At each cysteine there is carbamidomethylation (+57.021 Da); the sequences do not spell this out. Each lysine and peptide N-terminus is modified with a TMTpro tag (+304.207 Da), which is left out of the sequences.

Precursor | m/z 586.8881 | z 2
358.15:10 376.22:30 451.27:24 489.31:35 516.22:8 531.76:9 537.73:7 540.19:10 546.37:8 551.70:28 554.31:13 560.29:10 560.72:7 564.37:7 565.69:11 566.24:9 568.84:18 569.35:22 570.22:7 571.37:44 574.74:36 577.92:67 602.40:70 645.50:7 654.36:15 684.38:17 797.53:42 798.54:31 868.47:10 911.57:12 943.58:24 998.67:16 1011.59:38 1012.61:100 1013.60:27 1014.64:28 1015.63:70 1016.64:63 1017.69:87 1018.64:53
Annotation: [(571.37, "y5"), (684.38, "y6 +I"), (797.53, "y7 +L"), (376.22, "b1 +A"), (489.31, "b2 +L"), (602.40, "b3 +I"), (911.57, "b6 +PVL"), (998.67, "b7 +S"), (358.15, "y3-NH3"), (554.31, "y5-NH3"), (577.92, "p-H2O 2+")]
Call: ALIPVLSR (0.99)
Calculated monoisotopic mass: 1171.7613 Da
Mass error: +0.3 ppm
Explained intensity: 31%
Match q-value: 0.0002
Protein: Uncharacterized protein (KY5_0209c, A0A291Q147)
Residues: 127-134

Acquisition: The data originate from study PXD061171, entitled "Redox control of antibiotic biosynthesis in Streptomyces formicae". Sampled organism(s): Streptomyces formicae. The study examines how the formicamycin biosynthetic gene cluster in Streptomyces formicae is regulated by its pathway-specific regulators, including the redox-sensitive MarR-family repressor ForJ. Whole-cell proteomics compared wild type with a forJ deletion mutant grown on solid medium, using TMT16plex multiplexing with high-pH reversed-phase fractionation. Recorded for this sample: material: whole-cell biomass; medium: SFM agar; time: 5 days growth. The sample was digested using trypsin. Which instrument and fragmentation? Orbitrap Eclipse and CID. Fragment masses are of low resolution, good to about 0.5 m/z.